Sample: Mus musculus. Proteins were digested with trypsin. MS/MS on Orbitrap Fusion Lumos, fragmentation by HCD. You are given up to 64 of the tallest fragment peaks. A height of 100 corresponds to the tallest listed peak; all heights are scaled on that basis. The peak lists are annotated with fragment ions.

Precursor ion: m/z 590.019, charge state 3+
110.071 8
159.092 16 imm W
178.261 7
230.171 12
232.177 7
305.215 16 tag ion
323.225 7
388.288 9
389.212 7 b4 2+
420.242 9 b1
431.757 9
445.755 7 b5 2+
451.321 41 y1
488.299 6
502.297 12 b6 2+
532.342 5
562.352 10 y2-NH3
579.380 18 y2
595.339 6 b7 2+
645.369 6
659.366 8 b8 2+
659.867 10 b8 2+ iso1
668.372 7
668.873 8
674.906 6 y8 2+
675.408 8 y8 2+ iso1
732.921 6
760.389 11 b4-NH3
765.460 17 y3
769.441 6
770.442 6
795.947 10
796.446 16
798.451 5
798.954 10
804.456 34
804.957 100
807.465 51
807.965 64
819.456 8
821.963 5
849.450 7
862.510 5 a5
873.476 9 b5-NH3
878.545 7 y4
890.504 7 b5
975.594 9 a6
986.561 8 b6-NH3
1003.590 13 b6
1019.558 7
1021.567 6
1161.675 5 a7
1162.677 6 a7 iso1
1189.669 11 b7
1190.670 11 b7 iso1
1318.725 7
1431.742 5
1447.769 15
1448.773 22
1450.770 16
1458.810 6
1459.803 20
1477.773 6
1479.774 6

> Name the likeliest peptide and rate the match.
1. [TMTpro]-DRNSILWQK[TMTpro] | 98%